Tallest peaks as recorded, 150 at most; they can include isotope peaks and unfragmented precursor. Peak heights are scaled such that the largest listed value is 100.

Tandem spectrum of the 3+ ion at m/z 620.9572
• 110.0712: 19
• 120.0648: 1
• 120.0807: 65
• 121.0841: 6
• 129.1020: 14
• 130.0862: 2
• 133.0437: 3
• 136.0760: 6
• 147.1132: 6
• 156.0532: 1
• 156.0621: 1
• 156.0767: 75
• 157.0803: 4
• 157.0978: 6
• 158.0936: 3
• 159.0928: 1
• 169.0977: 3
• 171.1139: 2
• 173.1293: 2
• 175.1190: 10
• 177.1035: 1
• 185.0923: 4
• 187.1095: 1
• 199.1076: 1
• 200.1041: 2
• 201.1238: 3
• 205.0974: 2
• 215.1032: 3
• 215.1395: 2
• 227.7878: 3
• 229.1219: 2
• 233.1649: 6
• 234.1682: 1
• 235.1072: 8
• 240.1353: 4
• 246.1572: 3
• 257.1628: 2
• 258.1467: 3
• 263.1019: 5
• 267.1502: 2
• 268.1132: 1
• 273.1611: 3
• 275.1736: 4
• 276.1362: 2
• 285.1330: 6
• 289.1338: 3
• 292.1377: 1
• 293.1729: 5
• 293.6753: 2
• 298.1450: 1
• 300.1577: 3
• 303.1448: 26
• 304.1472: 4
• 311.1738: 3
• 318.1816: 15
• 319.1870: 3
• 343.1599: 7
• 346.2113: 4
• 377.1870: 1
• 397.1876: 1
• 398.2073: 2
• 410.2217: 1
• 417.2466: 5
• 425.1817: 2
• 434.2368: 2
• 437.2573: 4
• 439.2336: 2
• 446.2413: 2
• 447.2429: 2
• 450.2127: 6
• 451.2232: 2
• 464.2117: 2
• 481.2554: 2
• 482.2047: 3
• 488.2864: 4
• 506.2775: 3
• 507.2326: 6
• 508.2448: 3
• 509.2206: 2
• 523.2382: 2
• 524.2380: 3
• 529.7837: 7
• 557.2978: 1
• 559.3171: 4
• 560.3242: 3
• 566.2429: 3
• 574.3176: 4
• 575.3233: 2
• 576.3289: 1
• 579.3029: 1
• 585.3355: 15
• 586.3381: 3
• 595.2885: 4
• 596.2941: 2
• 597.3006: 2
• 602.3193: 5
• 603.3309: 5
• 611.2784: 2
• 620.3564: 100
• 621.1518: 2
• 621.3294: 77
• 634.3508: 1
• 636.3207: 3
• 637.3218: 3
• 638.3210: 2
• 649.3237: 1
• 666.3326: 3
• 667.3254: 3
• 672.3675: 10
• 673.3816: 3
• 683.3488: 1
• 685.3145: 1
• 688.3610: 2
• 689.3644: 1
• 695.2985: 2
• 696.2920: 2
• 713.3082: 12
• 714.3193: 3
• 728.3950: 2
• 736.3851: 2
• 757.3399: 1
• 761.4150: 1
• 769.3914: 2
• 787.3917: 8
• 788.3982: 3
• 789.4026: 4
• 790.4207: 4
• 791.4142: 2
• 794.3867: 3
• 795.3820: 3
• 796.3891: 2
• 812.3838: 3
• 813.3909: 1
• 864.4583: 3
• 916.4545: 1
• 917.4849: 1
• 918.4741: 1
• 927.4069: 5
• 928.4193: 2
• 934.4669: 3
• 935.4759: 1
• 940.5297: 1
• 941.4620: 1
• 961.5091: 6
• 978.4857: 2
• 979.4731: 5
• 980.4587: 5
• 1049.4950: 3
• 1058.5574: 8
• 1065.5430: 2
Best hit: C[+57.0215]KGYGFVDFDSPAAAQK
P(correct): 0.99
Chemical formula: C83H121N21O26S | Theoretical neutral mass: 1859.8512 Da | Neutral mass: 1859.850 Da | Order not fixed by the main ion series: C1-K2, G3-Y4
Marked peaks: imm(F) at 120.08, imm(F) isotope at 121.08, y1-H2O at 129.10, y1-NH3 at 130.09, a1 at 133.04, imm(Y) at 136.08, y1 at 147.11, internal-PAA at 240.14, y2-H2O at 257.16, y2-NH3 at 258.15, y2 at 275.17, b2 at 289.13, y6++ at 293.17, y6++ isotope at 293.68, internal-PAAA at 311.17, y3 at 346.21, y4 at 417.25, internal-GYGF at 425.18, internal-PAAAQ at 439.23, b8++ at 464.21, y5 at 488.29, b4 at 509.22, b5 at 566.24, y6 at 585.34, y6 isotope at 586.34, y7 at 672.37, a6 at 685.31, b6-H2O at 695.30, b6-NH3 at 696.29, b6 at 713.31, y8-H2O at 769.39, y8 at 787.39, y8 isotope at 788.40, b7 at 812.38, b7 isotope at 813.39, y9-H2O at 916.45, b8 at 927.41, y9 at 934.47, y9 isotope at 935.48, y10 at 1049.50

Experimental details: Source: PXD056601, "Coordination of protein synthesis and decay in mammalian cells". Sample organism: Mus musculus. enzyme=trypsin. Precursors were fragmented using HCD; instrument: Orbitrap Exploris 480.